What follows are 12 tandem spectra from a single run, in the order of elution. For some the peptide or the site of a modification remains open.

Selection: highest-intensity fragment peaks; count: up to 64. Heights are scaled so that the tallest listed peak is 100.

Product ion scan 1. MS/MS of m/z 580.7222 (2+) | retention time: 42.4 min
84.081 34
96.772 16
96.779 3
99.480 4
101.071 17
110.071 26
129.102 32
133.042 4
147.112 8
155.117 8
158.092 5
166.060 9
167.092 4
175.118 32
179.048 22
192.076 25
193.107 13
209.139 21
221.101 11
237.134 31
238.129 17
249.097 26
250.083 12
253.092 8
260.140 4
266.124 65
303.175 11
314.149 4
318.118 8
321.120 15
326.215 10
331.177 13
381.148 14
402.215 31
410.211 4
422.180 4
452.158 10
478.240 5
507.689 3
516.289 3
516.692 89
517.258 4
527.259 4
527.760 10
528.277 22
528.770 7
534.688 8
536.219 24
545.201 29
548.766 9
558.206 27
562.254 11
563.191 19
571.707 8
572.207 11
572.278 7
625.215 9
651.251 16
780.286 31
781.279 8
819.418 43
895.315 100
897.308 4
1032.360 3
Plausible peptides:
#1 [Carbamidomethyl]-AHDEDNSC[Carbamidomethyl]R (45%)
#2 AH[Carbamidomethyl]DEDNSC[Carbamidomethyl]R (40%)
Positional isomers that this scan does not fully resolve.
Explained peaks, assuming the first:
ion	m/z
a1+	101.071
imm(H)	110.071
imm(C(cam))	133.042
y1-NH3+	158.092
y1+	175.118
a2+	238.129
HD internal	253.092
b2+	266.124
y2-NH3+	318.118
b3+	381.148
y3+	422.180
y8-H2O++	507.689
y8++	516.692
y4+	536.219
precursor-H2O++	571.707
precursor-NH3++	572.207
b5+	625.215
y5+	651.251
y6+	780.286
y7+	895.315
y8+	1032.360

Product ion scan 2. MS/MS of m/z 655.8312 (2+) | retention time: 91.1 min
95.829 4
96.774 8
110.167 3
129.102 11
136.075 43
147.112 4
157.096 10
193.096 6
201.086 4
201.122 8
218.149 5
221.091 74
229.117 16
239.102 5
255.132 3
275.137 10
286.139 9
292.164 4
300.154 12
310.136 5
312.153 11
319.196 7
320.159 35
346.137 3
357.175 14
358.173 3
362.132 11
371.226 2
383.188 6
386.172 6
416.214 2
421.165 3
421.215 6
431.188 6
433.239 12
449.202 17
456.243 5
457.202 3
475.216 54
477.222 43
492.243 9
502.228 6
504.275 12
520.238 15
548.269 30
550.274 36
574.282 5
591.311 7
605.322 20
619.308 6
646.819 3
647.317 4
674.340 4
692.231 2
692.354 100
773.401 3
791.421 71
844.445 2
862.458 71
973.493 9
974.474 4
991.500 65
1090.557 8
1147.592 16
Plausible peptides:
#1 [Carbamidomethyl]-YVELTVTASDR (35%)
Explained peaks:
ion	m/z
imm(Y)	136.075
a1+	193.096
b1+	221.091
y5++	275.137
a2+	292.164
b2+	320.159
b3-H2O+	431.188
b3+	449.202
precursor-H2O++	646.819
precursor-NH3++	647.317
y8-H2O+	844.445
y8+	862.458
y9-H2O+	973.493
y9-NH3+	974.474
y9+	991.500

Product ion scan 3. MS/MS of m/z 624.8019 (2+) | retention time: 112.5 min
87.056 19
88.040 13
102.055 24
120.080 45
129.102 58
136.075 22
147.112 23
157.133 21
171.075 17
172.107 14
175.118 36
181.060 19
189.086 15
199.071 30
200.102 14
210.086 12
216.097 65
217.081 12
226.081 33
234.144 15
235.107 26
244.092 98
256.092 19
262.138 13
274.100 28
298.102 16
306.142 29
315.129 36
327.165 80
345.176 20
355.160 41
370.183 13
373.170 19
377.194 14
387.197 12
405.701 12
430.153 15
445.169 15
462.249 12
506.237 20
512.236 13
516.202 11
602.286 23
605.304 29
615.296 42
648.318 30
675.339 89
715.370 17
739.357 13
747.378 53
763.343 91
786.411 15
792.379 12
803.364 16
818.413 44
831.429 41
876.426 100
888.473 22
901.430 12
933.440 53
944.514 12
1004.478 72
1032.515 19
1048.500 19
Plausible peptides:
#1 ESGVIN[Deamidated]ADDLSK (99%)
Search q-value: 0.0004
Explained peaks:
ion	m/z
imm(D)	88.040
a1+	102.055
y1-H2O+	129.102
y1+	147.112
a2+	189.086
b2-H2O+	199.071
b2+	217.081
y2+	234.144
b3-H2O+	256.092
b3+	274.100
a4+	345.176
b4-H2O+	355.160
b4+	373.170
y4+	462.249
y6+	648.318
y7+	763.343
y8+	876.426
y10+	1032.515

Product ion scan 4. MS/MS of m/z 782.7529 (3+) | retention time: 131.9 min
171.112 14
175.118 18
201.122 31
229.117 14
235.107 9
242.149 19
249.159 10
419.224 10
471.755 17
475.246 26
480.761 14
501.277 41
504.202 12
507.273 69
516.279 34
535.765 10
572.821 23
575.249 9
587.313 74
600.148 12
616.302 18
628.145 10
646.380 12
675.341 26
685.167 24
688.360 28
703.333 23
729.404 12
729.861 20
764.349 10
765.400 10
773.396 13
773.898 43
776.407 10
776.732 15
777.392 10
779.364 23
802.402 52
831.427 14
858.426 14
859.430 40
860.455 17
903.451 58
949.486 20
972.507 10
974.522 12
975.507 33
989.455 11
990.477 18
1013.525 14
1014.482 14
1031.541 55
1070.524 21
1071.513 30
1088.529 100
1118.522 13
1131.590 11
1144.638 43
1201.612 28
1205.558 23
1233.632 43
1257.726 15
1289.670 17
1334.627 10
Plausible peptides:
#1 AVAIM[Oxidation]KSAATALIGQTNTPASGGAK with an M+1 precursor (90%)
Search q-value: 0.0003
Explained peaks:
ion	m/z
b2+	171.112
y2-NH3+	201.122
b3+	242.149
y5+	419.224
b10-H2O++	471.755
b10++	480.761
b11-H2O++	507.273
b11++	516.279
y12-H2O++	535.765
b12++	572.821
y7+	587.313
y8+	688.360
y9+	802.402
y10+	903.451
y11-NH3+	1014.482
y12-H2O+	1070.524
y12-NH3+	1071.513
y12+	1088.529
b12+	1144.638
y13+	1201.612
b13+	1257.726

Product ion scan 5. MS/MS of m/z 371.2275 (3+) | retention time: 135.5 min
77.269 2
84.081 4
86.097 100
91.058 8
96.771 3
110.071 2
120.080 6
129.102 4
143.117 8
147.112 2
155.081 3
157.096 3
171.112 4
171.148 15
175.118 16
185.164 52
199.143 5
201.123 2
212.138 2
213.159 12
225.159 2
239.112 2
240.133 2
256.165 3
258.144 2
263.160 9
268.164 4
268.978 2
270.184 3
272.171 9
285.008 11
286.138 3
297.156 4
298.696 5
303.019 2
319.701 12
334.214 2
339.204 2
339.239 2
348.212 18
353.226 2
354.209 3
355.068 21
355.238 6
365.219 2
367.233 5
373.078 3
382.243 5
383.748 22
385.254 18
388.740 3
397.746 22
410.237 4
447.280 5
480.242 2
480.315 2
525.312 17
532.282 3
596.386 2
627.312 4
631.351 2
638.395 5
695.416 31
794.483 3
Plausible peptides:
#1 LVVGLGM[Carbamidomethyl]LPR (25%)
#2 [Carbamidomethyl]-LVVGLGMLPR (25%)
Positional isomers that this scan does not fully resolve.
Explained peaks, assuming the first:
ion	m/z
imm(L/I)	86.097
y1+	175.118
a2+	185.164
b2+	213.159
VVG internal	256.165
y2+	272.171
precursor-H2O+++	365.219
y3+	385.254

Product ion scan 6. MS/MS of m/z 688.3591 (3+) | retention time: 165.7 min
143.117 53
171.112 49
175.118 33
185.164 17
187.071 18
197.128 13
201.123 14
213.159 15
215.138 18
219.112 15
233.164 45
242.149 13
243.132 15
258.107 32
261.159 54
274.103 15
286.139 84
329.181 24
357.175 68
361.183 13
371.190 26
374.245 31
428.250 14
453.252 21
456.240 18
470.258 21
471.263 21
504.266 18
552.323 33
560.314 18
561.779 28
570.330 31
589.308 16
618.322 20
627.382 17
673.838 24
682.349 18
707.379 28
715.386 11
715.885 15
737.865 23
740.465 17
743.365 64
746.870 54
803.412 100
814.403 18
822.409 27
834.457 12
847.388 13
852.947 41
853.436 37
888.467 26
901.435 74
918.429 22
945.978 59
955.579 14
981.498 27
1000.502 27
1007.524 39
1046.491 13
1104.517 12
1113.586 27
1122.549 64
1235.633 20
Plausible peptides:
#1 VADAVIEQLN[Deamidated]GKDFGGSALR with an M+2 precursor (90%)
Explained peaks:
ion	m/z
a2+	143.117
b2+	171.112
y1+	175.118
VI-CO internal	185.164
AD internal	187.071
VI internal	213.159
IE-CO internal	215.138
QL internal	242.149
IE internal	243.132
EQ internal	258.107
b3+	286.139
a4+	329.181
b4+	357.175
IEQ internal	371.190
a5+	428.250
b5+	456.240
VIEQ internal	470.258
y10++	504.266
y6+	560.314
y11++	561.779
y12++	618.322
y13-NH3++	673.838
y13++	682.349
y7+	707.379
y14-H2O++	737.865
y14++	746.870
y15++	803.412
y8+	822.409
y16++	852.947
y17++	888.467
y18++	945.978
y19++	981.498
y10+	1007.524
y11+	1122.549
y12+	1235.633

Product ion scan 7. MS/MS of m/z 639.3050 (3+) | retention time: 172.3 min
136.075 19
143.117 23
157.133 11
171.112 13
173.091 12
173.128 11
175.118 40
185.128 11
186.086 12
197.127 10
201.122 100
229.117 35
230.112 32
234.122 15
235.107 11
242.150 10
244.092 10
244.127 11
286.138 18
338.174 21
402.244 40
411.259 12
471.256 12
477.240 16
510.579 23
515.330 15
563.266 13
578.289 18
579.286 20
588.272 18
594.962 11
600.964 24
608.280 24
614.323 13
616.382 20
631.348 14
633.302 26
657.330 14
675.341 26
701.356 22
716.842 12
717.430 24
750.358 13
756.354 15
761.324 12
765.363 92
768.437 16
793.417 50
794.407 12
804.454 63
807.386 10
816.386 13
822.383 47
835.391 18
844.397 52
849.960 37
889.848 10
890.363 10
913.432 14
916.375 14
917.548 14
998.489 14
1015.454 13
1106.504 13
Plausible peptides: unknown

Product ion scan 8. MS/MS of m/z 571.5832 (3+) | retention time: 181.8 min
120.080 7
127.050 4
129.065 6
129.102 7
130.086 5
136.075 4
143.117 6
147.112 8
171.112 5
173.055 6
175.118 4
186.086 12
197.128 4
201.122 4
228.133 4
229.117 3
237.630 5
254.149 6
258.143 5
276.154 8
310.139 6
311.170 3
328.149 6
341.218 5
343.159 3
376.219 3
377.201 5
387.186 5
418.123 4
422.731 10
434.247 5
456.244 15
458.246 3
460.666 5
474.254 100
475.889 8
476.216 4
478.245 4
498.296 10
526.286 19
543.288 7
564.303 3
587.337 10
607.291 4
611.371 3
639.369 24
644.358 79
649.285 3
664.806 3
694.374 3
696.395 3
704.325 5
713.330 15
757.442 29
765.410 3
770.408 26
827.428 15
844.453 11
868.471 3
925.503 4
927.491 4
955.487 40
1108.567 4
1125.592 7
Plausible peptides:
#1 GDDPDAPELAFEASLK with a potassium ion in place of a proton (+37.956 Da) (unlocalised) (40%)
Explained peaks:
ion	m/z
imm(F)	120.080
y1-H2O+	129.102
y1-NH3+	130.086
y1+	147.112
b2+	173.055
y4-NH3++	201.122
y13+++	475.889
y11++	607.291
y12++	664.806
y6+	694.374
y13-H2O++	704.325
y13++	713.330
y7+	765.410

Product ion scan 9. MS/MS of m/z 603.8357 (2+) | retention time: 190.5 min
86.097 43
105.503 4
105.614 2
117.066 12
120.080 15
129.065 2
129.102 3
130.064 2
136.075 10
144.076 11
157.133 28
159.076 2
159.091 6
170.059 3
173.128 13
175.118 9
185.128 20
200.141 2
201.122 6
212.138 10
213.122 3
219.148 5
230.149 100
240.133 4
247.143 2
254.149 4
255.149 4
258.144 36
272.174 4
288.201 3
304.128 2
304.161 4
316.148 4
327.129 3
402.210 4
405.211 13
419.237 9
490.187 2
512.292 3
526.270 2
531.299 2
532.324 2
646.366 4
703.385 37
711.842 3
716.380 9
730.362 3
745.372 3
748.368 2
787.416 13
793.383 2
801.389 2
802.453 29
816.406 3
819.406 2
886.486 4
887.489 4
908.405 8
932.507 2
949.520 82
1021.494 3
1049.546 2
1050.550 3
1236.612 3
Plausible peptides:
#1 [Carbamidomethyl]-SIFVGNLPFR (65%)
Explained peaks:
ion	m/z
imm(L/I)	86.097
a1+	117.066
imm(F)	120.080
y1+	175.118
FV-CO internal	219.148
a2+	230.149
b2-H2O+	240.133
FV internal	247.143
b2+	258.144
y3-NH3+	402.210
b3+	405.211
y3+	419.237
y4+	532.324
y5+	646.366
y6+	703.385
y7+	802.453
y8+	949.520

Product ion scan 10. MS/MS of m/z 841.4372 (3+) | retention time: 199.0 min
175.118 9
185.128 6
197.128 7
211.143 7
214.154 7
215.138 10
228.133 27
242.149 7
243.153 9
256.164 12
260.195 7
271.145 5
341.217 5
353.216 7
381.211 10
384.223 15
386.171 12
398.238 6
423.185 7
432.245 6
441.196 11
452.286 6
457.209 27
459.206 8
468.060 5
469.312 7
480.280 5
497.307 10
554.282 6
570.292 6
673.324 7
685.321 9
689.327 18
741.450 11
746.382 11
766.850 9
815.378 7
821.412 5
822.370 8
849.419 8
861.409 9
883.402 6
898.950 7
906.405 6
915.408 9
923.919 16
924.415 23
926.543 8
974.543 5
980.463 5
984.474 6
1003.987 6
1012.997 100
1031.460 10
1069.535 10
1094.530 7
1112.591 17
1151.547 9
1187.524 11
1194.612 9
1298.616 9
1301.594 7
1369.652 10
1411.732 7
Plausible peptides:
#1 GVVQIPMVGGTIAFGYNKPGC[Carbamidomethyl]DLK with an M+1 precursor (90%)
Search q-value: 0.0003
Explained peaks:
ion	m/z
b3+	256.164
y2+	260.195
VQI internal	341.217
b4+	384.223
a5+	469.312
b5-NH3+	480.280
b5+	497.307
y6+	689.327
y16++	849.419
y17++	898.950
y19-H2O++	1003.987
y19++	1012.997
y20++	1069.535
y9+	1094.530
y10+	1151.547
y11+	1298.616
y12+	1369.652

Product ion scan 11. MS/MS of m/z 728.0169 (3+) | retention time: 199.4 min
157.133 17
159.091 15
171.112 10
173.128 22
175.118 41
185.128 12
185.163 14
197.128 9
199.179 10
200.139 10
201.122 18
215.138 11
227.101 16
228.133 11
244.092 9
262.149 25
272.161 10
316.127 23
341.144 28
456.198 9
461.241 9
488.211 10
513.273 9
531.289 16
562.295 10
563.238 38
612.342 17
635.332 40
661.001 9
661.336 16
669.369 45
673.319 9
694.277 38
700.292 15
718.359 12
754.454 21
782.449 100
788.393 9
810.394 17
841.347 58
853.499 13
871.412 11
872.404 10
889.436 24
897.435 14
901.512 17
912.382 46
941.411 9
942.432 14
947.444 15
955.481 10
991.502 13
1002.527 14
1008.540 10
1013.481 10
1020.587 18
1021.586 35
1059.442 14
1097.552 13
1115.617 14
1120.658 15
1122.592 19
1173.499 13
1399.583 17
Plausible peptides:
#1 RGADLVGLPENFAFMGEDSR with an M+1 precursor (99%)
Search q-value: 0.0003
Explained peaks:
ion	m/z
GL internal	171.112
y1+	175.118
PE internal	227.101
EN internal	244.092
y2+	262.149
PEN internal	341.144
y4-H2O+	488.211
b5+	513.273
y5+	563.238
b6+	612.342
b12++	635.332
b7+	669.369
y6+	694.277
y12++	700.292
a8+	754.454
b8+	782.449
y7+	841.347
y8+	912.382
b10-NH3+	991.502
b10+	1008.540
y9+	1059.442
b11+	1122.592
y10+	1173.499
y12+	1399.583

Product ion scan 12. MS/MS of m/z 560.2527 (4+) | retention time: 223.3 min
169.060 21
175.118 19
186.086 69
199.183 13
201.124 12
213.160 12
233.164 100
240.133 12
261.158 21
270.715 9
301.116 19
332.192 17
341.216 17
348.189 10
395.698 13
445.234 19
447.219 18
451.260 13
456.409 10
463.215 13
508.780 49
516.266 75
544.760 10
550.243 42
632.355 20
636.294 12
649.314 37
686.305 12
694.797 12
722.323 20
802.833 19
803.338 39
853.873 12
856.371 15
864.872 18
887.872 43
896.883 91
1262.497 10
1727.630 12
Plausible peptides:
#1 GQFISTSEIDALAAM[Oxidation]VSDSNK with a calcium ion in place of two protons (+37.947 Da); the site is not settled (40%)
Explained peaks:
ion	m/z
b2-NH3+	169.060
b2+	186.086
y2+	261.158
y3+	348.189
y4+	463.215
y5+	550.243
y6+	649.314
y13-NH3++	686.305
y13++	694.797
y15++	802.833
y17-H2O++	887.872
y17++	896.883

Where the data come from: Proteins were subjected to digestion with trypsin. Instrument: Q Exactive (fragmentation by HCD).